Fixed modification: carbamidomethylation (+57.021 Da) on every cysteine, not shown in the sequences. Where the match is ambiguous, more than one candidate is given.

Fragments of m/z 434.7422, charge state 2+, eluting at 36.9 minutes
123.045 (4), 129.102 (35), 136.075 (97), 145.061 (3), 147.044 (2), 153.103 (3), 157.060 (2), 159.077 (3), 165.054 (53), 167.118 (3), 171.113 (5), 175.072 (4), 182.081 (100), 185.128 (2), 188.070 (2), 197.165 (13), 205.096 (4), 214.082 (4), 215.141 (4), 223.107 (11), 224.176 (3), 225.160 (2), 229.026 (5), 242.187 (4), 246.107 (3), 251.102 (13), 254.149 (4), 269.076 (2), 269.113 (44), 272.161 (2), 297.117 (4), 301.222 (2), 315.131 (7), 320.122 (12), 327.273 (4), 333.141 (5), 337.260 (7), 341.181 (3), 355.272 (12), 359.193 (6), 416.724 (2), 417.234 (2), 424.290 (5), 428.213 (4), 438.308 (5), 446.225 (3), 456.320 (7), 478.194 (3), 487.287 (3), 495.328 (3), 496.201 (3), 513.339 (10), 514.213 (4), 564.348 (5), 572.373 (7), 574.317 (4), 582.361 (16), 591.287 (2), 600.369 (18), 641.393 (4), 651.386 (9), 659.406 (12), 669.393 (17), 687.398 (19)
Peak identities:
m/z 136.075: imm. Y
m/z 145.061: internal-GS
m/z 157.060: internal-SS-18
m/z 159.077: internal-TG
m/z 175.072: internal-SS
m/z 182.081: y1
m/z 224.176: b2-18
m/z 225.160: b2-17
m/z 242.187: b2
m/z 246.107: internal-TGS
m/z 251.102: y2-18
m/z 254.149: internal-LTG-18
m/z 269.113: y2
m/z 272.161: internal-LTG
m/z 327.273: a3
m/z 333.141: internal-TGSS
m/z 337.260: b3-18
m/z 355.272: b3
m/z 359.193: internal-LTGS
m/z 438.308: b4-18
m/z 456.320: b4
m/z 495.328: b5-18
m/z 496.201: y5-18
m/z 513.339: b5
m/z 514.213: y5
m/z 572.373: a6
m/z 582.361: b6-18
m/z 600.369: b6
m/z 659.406: a7
m/z 669.393: b7-18
m/z 687.398: b7
Rank 1: KLLTGSSY
Reliability: 0.99
Backbone bonds with an ion: 6 of 7; From protein: CB1 cannabinoid receptor-interacting protein 1 (CNRIP1, Q96F85); Residues: 39-46; Species: Homo sapiens; Observed mass: 867.470 Da; Order taken from the database: K1-L2

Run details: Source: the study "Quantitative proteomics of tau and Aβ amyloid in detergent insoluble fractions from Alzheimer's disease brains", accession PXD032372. The sample under study is from Homo sapiens. Recorded for this sample: material: frontal cortex; clinical group: Alzheimer's disease. Enzymatic digestion was performed using Lys-N. Mass spectrometer Orbitrap Eclipse, fragmentation HCD.